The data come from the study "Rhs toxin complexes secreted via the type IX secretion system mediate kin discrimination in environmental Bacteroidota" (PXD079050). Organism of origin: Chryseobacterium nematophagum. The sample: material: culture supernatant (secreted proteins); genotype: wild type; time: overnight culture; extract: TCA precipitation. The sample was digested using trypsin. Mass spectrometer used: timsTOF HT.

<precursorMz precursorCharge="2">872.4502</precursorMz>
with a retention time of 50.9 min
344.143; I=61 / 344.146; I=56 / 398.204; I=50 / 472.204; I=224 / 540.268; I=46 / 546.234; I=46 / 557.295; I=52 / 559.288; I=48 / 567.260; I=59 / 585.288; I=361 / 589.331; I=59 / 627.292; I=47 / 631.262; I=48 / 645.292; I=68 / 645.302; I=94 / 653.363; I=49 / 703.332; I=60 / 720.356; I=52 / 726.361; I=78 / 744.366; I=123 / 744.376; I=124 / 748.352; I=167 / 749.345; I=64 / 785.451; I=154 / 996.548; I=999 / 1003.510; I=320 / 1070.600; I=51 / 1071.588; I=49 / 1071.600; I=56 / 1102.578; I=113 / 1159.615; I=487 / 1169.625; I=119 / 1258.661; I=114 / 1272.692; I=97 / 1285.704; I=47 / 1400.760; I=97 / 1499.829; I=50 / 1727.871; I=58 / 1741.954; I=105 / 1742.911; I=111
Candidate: DEVQLYPNPVSDVLR
Probability: 99%
Runners-up: n/a
Modifications: none; Elemental formula: C77H122N20O26; Error: +1.1 ppm
Interpreted peaks: [(344.146, "b3"), (398.204, "internal NPVS"), (472.204, "b4"), (557.295, "a5"), (585.288, "b5"), (589.331, "y5"), (720.356, "a6"), (748.352, "b6"), (785.451, "y7"), (996.548, "y9"), (1159.615, "y10"), (1272.692, "y11"), (1400.760, "y12"), (1499.829, "y13")]